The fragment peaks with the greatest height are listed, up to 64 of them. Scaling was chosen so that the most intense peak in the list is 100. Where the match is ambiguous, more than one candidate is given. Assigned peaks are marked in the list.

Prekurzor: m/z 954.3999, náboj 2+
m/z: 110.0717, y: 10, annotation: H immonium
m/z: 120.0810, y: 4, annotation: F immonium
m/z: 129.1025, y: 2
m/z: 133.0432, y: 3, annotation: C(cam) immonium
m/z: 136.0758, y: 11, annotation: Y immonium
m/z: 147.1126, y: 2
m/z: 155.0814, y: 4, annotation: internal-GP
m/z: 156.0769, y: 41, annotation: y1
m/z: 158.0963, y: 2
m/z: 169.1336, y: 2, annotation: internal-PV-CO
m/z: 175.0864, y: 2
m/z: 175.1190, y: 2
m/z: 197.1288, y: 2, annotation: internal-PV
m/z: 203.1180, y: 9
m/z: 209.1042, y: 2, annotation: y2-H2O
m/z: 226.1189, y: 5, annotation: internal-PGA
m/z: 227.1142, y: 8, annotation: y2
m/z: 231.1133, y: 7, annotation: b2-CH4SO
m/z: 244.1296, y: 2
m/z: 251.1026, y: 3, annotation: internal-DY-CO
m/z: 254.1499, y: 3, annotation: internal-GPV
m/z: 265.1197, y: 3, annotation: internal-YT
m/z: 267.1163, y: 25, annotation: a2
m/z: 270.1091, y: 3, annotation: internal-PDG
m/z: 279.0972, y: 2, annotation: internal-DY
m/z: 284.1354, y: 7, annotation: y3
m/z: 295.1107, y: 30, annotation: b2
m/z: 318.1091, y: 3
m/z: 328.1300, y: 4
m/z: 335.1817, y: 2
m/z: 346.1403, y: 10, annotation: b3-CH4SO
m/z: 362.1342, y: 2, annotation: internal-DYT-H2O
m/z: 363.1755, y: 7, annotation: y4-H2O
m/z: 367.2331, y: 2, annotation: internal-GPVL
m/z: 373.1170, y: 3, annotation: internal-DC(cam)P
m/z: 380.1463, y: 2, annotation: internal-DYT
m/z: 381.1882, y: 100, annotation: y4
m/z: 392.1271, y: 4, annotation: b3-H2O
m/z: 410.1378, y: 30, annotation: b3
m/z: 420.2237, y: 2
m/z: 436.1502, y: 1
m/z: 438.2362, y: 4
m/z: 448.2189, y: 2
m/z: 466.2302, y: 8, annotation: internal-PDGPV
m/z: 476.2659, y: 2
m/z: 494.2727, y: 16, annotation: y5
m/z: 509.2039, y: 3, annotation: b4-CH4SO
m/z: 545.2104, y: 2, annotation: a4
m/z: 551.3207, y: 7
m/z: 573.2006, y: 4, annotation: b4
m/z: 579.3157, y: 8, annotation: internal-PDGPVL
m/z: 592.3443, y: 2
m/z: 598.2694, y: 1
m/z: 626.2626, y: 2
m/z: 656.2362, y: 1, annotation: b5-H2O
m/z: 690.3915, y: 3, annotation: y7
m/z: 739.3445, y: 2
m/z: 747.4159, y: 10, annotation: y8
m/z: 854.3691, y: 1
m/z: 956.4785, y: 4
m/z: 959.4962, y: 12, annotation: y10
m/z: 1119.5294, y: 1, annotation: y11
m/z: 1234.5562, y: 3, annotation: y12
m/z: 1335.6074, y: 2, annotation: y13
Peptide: M(ox)FDYTDC(cam)PDGPVLPGAH
Confidence: 0.99
Modified residues: oxidation on M1 and carbamidomethylation on C7
Formula: C83H118N20O28S2
Precursor error: -0.7 ppm
Bond coverage: 13 of 16
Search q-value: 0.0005
Termini: one end was not made by the enzyme
Order taken from the database: M1-F2, P8-D9, P11-V12

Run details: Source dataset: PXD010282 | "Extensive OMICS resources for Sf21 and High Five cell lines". The study's record names Spodoptera frugiperda and Trichoplusia ni. Recorded for this sample: strain: Sf21; material: cells; extract: tryptic peptides, high pH reversed-phase prefractionated; method: MaxQuant Andromeda peak list, HCD FTMS. Proteins were digested with trypsin. Note that fragments of known charge are reported as if singly charged.